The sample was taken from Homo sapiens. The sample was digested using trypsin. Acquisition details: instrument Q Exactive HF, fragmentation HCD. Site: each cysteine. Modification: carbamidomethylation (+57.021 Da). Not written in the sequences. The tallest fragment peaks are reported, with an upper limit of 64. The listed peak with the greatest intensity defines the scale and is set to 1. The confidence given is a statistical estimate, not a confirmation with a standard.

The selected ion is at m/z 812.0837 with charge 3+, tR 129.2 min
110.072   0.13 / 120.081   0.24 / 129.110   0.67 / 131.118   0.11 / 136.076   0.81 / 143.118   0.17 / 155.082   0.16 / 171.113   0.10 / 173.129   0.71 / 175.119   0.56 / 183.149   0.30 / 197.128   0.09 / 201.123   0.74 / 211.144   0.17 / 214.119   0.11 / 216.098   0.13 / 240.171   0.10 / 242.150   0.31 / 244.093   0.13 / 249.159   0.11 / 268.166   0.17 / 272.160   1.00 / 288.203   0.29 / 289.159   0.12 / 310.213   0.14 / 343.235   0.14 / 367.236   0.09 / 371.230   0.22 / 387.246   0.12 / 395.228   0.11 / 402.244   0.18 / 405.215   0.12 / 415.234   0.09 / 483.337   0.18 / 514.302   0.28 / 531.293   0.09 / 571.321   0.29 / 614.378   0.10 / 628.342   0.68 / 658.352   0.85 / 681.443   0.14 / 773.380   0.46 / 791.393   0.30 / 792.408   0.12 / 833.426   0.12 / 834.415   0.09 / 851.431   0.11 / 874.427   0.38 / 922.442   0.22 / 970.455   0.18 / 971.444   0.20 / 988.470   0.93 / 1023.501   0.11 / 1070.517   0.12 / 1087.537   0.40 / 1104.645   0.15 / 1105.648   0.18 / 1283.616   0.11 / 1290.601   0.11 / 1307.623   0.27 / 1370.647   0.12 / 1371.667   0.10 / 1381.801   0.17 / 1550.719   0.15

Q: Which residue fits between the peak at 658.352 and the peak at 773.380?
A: The residue mass of aspartate (D) is 115.027, which matches the gap of 115.028.

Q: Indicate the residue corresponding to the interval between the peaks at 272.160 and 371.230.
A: The step is 99.070; valine (V) has residue mass 99.068 and matches it.

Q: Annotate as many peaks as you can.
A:
- y1+ +R, 175.119
- y2+ +L, 288.203
- y4+ +PE, 514.302
- y5+ +G, 571.321
- y6+ +S, 658.352
- y7+ +D, 773.380
- y8+ +T, 874.427
- y9+ +N, 988.470
- y10+ +V, 1087.537
- y12+ +GY, 1307.623
- y14+ +NE, 1550.719
- b2+ +SI, 201.123
- b3+ +A, 272.160
- b4+ +V, 371.230
- y9-H2O+, 970.455
- y9-NH3+, 971.444
- y10-NH3+, 1070.517
- y12-NH3+, 1290.601
- y19-H2O++, 1023.501
- a2+, 173.129
- a4+, 343.235
- int(AV-CO), 143.118
- int(GP), 155.082
- int(AV), 171.113
- int(PI-CO), 183.149
- int(PI), 211.144
- int(VN), 214.119
- int(NT), 216.098
- int(NE), 244.093
- int(GPI), 268.166
- int(PIV), 310.213
- int(GPIV), 367.236
- int(FGPI), 415.234
- Imm-F, 120.081
- Imm-Y, 136.076

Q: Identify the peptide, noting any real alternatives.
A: {"SIAVFGPIVNEGYVNTDSGPELR": "near certain, 99%"}

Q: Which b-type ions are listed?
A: b2, b3 and b4.

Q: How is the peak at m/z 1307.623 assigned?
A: The ion y12+ accounts for m/z 1307.623: the last 12 residues (GYVNTDSGPELR), charge 1+.

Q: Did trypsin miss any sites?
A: Zero missed sites.

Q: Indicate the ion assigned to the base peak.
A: That peak, m/z 272.160, is b3+: the first 3 residues (SIA), charge 1+.